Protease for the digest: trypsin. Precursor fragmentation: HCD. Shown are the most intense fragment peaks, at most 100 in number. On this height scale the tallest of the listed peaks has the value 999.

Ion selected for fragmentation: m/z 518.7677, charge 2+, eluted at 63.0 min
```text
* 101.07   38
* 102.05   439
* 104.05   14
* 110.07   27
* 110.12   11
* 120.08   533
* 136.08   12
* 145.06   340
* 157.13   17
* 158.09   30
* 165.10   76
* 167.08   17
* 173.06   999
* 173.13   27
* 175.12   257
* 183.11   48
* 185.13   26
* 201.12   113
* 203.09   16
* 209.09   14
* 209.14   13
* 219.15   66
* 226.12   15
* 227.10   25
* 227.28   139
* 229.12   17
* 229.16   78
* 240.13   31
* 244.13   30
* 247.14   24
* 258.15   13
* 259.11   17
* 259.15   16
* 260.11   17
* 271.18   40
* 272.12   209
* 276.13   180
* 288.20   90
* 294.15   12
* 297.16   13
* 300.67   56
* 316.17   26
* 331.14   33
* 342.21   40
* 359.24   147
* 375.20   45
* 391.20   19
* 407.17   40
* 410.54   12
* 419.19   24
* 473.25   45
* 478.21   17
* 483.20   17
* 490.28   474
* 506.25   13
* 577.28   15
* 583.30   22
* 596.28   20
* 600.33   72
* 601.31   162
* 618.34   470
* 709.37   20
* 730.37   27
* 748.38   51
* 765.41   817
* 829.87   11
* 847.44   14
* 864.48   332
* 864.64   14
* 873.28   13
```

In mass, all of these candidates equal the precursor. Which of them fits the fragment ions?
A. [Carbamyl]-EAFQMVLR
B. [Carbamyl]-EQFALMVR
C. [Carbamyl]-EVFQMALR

Pick C, [Carbamyl]-EVFQMALR. Matching the b and y ions to the spectrum gives 4 for A, 3 for B and 10 for C.

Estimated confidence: fairly confident
Labelled peaks:
101.07 → immonium Q
102.05 → immonium E
104.05 → immonium M
120.08 → immonium F
145.06 → a1
157.13 → internal AL-CO
158.09 → y1-NH3
173.06 → b1
175.12 → y1
185.13 → internal AL
203.09 → internal MA
219.15 → internal VF-CO
244.13 → a2
247.14 → internal VF
260.11 → internal QM
271.18 → y2-NH3
272.12 → b2
276.13 → internal FQ
288.20 → y2
316.17 → internal MAL
331.14 → internal QMA
342.21 → y3-NH3
359.24 → y3
375.20 → internal VFQ
391.20 → a3
407.17 → internal FQM
419.19 → b3
473.25 → y4-NH3
478.21 → internal FQMA
490.28 → y4
601.31 → y5-NH3
618.34 → y5
748.38 → y6-NH3
765.41 → y6
847.44 → y7-NH3
864.48 → y7